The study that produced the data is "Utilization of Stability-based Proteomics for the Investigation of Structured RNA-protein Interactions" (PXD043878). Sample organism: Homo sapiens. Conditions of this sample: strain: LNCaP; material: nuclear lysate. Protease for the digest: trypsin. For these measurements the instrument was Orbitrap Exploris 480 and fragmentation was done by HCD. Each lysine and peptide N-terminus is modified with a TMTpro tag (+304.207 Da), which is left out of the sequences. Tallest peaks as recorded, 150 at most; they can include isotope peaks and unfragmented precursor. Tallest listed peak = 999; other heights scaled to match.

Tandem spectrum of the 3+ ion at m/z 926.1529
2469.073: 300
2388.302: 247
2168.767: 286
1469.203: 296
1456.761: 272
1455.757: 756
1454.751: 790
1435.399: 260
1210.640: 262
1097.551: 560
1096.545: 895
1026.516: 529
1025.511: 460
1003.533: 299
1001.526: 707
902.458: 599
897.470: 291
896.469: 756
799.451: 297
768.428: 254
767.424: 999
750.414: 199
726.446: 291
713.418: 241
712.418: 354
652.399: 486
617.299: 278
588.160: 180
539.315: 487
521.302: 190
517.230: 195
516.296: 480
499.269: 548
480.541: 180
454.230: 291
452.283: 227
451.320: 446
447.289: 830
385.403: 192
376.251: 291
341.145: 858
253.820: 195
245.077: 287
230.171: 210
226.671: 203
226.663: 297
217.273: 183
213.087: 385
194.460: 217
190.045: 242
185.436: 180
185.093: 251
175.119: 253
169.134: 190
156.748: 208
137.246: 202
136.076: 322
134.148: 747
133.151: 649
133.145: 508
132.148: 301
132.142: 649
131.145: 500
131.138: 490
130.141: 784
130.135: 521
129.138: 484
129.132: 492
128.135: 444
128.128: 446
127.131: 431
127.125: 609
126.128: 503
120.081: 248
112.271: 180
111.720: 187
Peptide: FSLDEEAILPDQIVCSPVPMLR (0.99)
Theoretical neutral mass: 2775.4512 Da | Mass error: -5.1 ppm | Cleavages seen: 14 of 21 | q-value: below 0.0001 | Protein match: 5'-3' exoribonuclease 2 (XRN2, Q9H0D6) | Residues: 722-743
Fragment annotation:
mz,ion
175.119,y1
516.296,y4
712.418,y6
799.451,y7
902.458,y8
1001.526,y9
1454.751,y13
452.283,b1
539.315,b2
652.399,b3
767.424,b4
896.469,b5
1025.511,b6
1096.545,b7
499.269,y4-NH3
521.302,b2-H2O
185.093,internal SP
213.087,internal PD
245.077,internal DE
341.145,internal PDQ
454.230,internal LPDQ
120.081,F immonium
126.128,reporter ion
127.125,reporter ion
127.131,reporter ion
128.128,reporter ion
128.135,reporter ion
129.132,reporter ion
129.138,reporter ion
130.135,reporter ion
130.141,reporter ion
131.138,reporter ion
131.145,reporter ion
132.142,reporter ion
132.148,reporter ion
133.145,reporter ion
133.151,reporter ion
134.148,reporter ion
713.418,y6 isotope
768.428,b4 isotope
897.470,b5 isotope
1026.516,b6 isotope
1097.551,b7 isotope
1455.757,y13 isotope
1456.761,y13 2nd isotope